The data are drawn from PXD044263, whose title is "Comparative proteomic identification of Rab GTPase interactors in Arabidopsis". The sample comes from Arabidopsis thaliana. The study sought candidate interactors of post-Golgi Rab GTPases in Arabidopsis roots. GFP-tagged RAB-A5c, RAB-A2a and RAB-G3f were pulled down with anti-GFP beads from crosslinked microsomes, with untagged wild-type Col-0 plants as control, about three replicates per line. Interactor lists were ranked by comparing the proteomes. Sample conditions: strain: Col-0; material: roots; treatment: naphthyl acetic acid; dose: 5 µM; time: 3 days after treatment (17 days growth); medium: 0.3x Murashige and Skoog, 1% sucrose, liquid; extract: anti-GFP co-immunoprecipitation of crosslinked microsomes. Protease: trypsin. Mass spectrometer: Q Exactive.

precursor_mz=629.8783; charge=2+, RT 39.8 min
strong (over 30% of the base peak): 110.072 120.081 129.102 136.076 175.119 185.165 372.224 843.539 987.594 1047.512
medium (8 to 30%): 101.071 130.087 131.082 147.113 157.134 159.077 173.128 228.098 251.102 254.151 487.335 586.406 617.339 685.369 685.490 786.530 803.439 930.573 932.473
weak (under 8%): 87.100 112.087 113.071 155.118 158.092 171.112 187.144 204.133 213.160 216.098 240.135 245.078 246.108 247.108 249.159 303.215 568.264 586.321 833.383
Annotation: 175.12 is y1, 303.22 is y2, 487.34 is y4, 586.41 is y5, 843.54 is y8, 930.57 is y9, 987.59 is y10, 159.08 is b2, 158.09 is y1-NH3, 254.15 is b3-H2O, 131.08 is a2, 228.10 is int SGT-H2O, 246.11 is int SGT, 112.09 is imm. R-NH3
Proposed peptides:
  GTLGSGTVVAIKR - confident, 99%
Chemical formula: C54H99N17O17
Intensity explained: 37%
Bonds covered: 8 of 12
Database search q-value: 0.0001
Observed mass: 1257.742 Da